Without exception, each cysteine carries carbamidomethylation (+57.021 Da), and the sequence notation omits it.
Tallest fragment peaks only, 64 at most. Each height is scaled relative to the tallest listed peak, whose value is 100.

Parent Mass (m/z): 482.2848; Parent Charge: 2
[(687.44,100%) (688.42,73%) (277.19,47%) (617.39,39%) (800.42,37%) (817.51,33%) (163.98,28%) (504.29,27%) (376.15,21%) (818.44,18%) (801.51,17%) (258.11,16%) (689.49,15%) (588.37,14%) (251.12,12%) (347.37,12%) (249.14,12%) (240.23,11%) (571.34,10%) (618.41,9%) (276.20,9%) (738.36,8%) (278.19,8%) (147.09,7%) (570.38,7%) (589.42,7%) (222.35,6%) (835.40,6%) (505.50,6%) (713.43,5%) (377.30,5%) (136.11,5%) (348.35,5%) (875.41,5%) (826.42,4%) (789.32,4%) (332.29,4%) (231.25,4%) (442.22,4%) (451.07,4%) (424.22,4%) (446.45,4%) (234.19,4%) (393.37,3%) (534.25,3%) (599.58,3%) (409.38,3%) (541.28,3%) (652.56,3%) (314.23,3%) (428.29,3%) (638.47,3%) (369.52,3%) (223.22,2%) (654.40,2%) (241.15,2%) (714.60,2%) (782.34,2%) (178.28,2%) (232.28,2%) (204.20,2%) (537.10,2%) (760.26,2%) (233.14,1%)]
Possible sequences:
#1 [Delta:H(2)C(2)]-HLVQLAEK [fairly high, 90%]
Theoretical neutral mass: 962.5549 Da | Precursor error: +0.1 ppm | Intensity explained: 66% | Species: Bacillus subtilis | Precursor neutral mass: 962.555 Da
Peak labels:
147.09,y1
276.20,y2
347.37,y3
588.37,y5
687.44,y6
800.42,y7
163.98,b1
277.19,b2
376.15,b3
504.29,b4
617.39,b5
817.51,b7
258.11,y2-H2O
442.22,y4-H2O
570.38,y5-H2O
571.34,y5-NH3
136.11,a1
249.14,a2
377.30,b3+i
618.41,b5+i
801.51,y7+i
818.44,b7+i

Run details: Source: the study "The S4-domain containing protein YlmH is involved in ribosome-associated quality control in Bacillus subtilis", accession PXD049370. Sample origin: Bacillus subtilis subsp. subtilis str. 168. Conditions of this sample: strain: 168; material: cells; medium: LB; extract: anti-FLAG affinity pull-down, in-gel tryptic digest. The digesting enzyme was trypsin. Run on Q Exactive Plus. Fragments were measured at unit resolution, so match them within 0.5 m/z.